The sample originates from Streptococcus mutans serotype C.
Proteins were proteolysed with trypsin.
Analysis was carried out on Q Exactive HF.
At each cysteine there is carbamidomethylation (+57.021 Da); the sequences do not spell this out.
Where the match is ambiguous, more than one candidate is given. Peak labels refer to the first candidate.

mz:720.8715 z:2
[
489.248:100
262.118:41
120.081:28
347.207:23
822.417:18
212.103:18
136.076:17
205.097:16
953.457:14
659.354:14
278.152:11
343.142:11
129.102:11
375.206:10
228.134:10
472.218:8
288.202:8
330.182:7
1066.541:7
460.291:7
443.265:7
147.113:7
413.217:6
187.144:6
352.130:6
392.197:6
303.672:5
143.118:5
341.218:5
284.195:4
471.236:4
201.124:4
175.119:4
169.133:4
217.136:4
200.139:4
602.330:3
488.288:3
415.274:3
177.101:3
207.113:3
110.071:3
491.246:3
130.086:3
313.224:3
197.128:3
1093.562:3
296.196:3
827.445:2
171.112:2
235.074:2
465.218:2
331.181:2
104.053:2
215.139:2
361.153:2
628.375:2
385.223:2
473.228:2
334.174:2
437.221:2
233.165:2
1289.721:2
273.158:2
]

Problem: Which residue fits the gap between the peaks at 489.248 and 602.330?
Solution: Observed 113.082, residue mass 113.084, matched to leucine or isoleucine (L/I).

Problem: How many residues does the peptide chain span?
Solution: 13 amino acid residues.

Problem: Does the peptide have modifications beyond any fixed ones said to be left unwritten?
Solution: No, nothing to report.

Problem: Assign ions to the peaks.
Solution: 104.053 -> M immonium; 120.081 -> F immonium; 129.102 -> y1-18; 130.086 -> y1-17; 136.076 -> Y immonium; 143.118 -> GL-28 internal; 147.113 -> y1; 171.112 -> GL internal; 177.101 -> a2; 205.097 -> b2; 212.103 -> PN internal; 228.134 -> GGL internal; 262.118 -> b3; 278.152 -> y2; 284.195 -> GLL internal; 330.182 -> y6^2; 334.174 -> YGI internal; 341.218 -> GGLL internal; 343.142 -> PNM internal; 347.207 -> a4; 352.130 -> MYG internal; 375.206 -> b4; 392.197 -> y3; 460.291 -> a5; 465.218 -> LMYG internal; 471.236 -> y4-18; 472.218 -> y4-17; 488.288 -> b5; 489.248 -> y4; 602.330 -> y5; 659.354 -> y6; 822.417 -> y7; 953.457 -> y8; 1066.541 -> y9

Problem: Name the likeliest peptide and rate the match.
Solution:
#1 FGGLLMYGIPNMK: very high, 99%

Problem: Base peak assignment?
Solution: The signal at m/z 489.248 is annotated y4: the last 4 residues (PNMK), charge 1+.

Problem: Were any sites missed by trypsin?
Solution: No missed cleavages.

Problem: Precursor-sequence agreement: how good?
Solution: theoretical_mz=720.8725; error=-1.4 ppm.

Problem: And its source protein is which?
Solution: Glutamate synthase subunit beta (IGS65_006030, A0AAX1K0D5), residues 190 to 202.